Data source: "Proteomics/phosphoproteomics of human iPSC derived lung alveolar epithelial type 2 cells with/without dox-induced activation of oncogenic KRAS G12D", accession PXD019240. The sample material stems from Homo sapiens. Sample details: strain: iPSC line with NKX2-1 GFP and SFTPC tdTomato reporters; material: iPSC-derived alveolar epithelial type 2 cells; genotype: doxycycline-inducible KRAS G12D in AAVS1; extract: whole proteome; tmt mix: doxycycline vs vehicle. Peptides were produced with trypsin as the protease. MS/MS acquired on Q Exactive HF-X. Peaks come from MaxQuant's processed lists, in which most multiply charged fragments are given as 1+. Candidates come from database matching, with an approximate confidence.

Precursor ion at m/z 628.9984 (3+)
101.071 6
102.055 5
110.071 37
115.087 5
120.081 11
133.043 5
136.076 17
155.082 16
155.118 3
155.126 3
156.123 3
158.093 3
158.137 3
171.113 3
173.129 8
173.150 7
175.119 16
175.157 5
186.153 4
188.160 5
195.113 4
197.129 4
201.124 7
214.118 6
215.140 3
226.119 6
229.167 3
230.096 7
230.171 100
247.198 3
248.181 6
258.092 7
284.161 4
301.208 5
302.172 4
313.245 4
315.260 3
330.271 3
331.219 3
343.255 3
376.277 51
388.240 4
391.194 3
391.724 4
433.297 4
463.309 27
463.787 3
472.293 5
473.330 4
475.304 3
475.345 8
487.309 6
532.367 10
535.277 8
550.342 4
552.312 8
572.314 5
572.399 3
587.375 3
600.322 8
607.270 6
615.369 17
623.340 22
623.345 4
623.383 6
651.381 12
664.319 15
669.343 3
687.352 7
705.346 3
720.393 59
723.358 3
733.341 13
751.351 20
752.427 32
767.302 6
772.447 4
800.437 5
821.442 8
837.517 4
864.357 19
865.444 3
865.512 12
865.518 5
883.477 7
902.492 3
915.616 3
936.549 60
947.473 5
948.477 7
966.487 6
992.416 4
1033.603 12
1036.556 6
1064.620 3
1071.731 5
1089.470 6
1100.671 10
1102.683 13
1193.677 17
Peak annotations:
ion	m/z
y1 +K[TMT6plex]	376.277
y2 +S	463.309
y3 +C[Carbamidomethyl]	623.340
y4 +P	720.393
y5 +T	821.442
b1 +[TMT6plex]-T	331.219
b2 +G	388.240
b3 +M[Oxidation]	535.277
b4 +E	664.319
b5 +S	751.351
y6-H2O	902.492
b4-CH4SO	600.322
b5-CH4SO	687.352
b5-H2O	733.341
b6-CH4SO	800.437
b7-H2O	947.473
a5	723.358
SLT-H2O internal	284.161
SLT internal	302.172
imm(E)	102.055
imm(C(cam))	133.043
whole tag	230.171
Proposed peptides: {"[TMT6plex]-TGM[Oxidation]ESLTVTPC[Carbamidomethyl]SK[TMT6plex]": "99%"}
Mods: a TMT 6/10/11-plex tag on the N-terminus, oxidation on M3, carbamidomethylation on C11 and a TMT 6/10/11-plex tag on K13
Chemical formula: C73[13C]8H139N17[15N]2O27S2
Share of listed intensity explained: 39%
Backbone bonds with an ion: 10 of 12
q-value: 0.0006
From protein: Pre-mRNA-splicing factor ATP-dependent RNA helicase DHX16 (DHX16, O60231)
Position in protein: 704-716
Species: Homo sapiens
Measured neutral mass: 1883.973 Da
Order not shown by the fragments: L6-V8